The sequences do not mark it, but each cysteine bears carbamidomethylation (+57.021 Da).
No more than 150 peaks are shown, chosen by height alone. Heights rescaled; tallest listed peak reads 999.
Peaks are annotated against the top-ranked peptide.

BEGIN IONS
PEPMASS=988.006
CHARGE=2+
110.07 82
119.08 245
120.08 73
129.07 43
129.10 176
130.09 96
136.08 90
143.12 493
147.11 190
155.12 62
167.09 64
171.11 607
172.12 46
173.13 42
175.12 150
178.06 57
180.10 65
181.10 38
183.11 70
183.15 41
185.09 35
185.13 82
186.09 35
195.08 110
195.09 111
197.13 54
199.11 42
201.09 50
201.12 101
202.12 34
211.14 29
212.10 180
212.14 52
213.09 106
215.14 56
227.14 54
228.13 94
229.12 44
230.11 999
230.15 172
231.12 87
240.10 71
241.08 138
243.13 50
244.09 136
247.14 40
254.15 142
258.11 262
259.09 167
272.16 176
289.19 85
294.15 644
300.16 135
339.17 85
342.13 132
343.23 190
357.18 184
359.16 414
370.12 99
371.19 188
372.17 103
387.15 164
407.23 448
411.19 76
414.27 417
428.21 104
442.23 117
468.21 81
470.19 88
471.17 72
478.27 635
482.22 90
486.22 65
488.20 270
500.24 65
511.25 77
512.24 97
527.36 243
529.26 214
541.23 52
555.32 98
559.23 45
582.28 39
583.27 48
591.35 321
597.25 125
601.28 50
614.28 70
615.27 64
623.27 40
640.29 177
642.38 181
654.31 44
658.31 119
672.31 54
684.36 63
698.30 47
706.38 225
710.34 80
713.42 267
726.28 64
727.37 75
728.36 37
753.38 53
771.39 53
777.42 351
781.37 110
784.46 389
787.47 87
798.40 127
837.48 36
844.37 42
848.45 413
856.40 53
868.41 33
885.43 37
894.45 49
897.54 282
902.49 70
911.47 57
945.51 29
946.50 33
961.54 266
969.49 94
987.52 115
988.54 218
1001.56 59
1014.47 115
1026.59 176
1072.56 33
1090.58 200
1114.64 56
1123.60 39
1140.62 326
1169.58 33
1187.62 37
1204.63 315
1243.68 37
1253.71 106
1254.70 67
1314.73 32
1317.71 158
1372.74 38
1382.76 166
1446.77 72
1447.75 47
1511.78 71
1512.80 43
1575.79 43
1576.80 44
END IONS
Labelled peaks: 147.11 -> y1 +K, 294.15 -> y2 +M[Oxidation], 407.23 -> y3 +L, 478.27 -> y4 +A, 591.35 -> y5 +I, 706.38 -> y6 +D, 777.42 -> y7 +A, 848.45 -> y8 +A, 961.54 -> y9 +L, 1090.58 -> y10 +E, 1204.63 -> y11 +N, 1317.71 -> y12 +L, 1575.79 -> y14 +EE, 171.11 -> b2 +AV, 272.16 -> b3 +T, 529.26 -> b5 +QE, 658.31 -> b6 +E, 771.39 -> b7 +L, 885.43 -> b8 +N, 1014.47 -> b9 +E, 129.10 -> y1-18, 130.09 -> y1-17, 230.15 -> y2-64, 343.23 -> y3-64, 414.27 -> y4-64, 527.36 -> y5-64, 642.38 -> y6-64, 713.42 -> y7-64, 784.46 -> y8-64, 897.54 -> y9-64, 1026.59 -> y10-64, 1072.56 -> y10-18, 1140.62 -> y11-64, 1253.71 -> y12-64, 1382.76 -> y13-64, 254.15 -> b3-18, 511.25 -> b5-18, 512.24 -> b5-17, 640.29 -> b6-18, 753.38 -> b7-18, 868.41 -> b8-17, 143.12 -> a2, 258.11 -> AAD internal, 300.16 -> ADI internal, 339.17 -> ELN-18 internal, 357.18 -> ELN internal, 359.16 -> TQE internal, 371.19 -> LAAD internal, 372.17 -> EEL internal, 387.15 -> QEE internal, 428.21 -> NELA internal, 486.22 -> EELN internal, 488.20 -> TQEE internal, 500.24 -> QEEL internal, 172.12 -> b2 isotope, 1576.80 -> y14 isotope
Hits:
* AVTQEELNELAADIALM[Oxidation]K, 0.99
PTMs: oxidation on M17
Chemical formula: C84H143N21O31S
Share of listed intensity explained: 61%

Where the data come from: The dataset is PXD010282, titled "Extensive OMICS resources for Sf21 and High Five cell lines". Organisms in this study: Spodoptera frugiperda and Trichoplusia ni. Sample conditions: strain: Sf21; material: cells; extract: tryptic peptides, high pH reversed-phase prefractionated; method: MaxQuant Andromeda peak list, HCD FTMS. Proteolysis was carried out with trypsin. Note that fragments of known charge are reported as if singly charged.